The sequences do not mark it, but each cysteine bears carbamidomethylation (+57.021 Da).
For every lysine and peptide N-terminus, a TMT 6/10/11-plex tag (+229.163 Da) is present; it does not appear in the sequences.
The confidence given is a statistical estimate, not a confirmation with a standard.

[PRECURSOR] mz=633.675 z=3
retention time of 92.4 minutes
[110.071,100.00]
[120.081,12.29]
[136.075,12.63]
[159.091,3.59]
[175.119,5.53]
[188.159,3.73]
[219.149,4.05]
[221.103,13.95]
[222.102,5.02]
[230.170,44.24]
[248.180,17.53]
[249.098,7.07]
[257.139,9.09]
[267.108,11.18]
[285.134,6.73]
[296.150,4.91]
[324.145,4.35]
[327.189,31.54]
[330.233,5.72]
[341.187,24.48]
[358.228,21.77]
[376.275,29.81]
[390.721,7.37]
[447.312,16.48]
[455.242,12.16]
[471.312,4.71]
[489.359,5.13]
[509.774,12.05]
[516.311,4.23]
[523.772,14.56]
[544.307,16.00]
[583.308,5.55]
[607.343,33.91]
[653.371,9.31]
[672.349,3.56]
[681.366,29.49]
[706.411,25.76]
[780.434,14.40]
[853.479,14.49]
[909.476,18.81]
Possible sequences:
1. QWHVEHFVCAK (99%)
PTMs: only the fixed ones
Chemical formula: C82[13C]8H133N21[15N]2O20S
Calculated mass: 1898.0027 Da
Share of listed intensity explained: 80%
Backbone bonds with an ion: 10 of 10
Precursor neutral mass: 1898.003 Da
Fragment ions:
[110.071,100.00] = imm(H)
[120.081,12.29] = imm(F)
[136.075,12.63] = unknown
[159.091,3.59] = imm(W)
[175.119,5.53] = unknown
[188.159,3.73] = unknown
[219.149,4.05] = unknown
[221.103,13.95] = unknown
[222.102,5.02] = unknown
[230.170,44.24] = whole tag
[248.180,17.53] = unknown
[249.098,7.07] = EH-H2O internal
[257.139,9.09] = HF-CO internal
[267.108,11.18] = EH internal
[285.134,6.73] = HF internal
[296.150,4.91] = WH-CO internal
[324.145,4.35] = WH internal
[327.189,31.54] = unknown
[330.233,5.72] = a1
[341.187,24.48] = b3 2+
[358.228,21.77] = b1
[376.275,29.81] = y1
[390.721,7.37] = b4 2+
[447.312,16.48] = y2
[455.242,12.16] = b5 2+
[471.312,4.71] = unknown
[489.359,5.13] = unknown
[509.774,12.05] = unknown
[516.311,4.23] = a2
[523.772,14.56] = b6 2+
[544.307,16.00] = b2
[583.308,5.55] = unknown
[607.343,33.91] = y3
[653.371,9.31] = a3
[672.349,3.56] = unknown
[681.366,29.49] = b3
[706.411,25.76] = y4
[780.434,14.40] = b4
[853.479,14.49] = y5
[909.476,18.81] = b5

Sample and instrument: This sample is of Mus musculus origin. Recorded for this sample: material: primary lung fibroblasts; tmt channels: control, hypoosmotic, hyperosmotic, low temperature, high temperature (duplicates) mixed in one run. The digestion used trypsin. The spectra come from Q Exactive, and fragmentation was by HCD.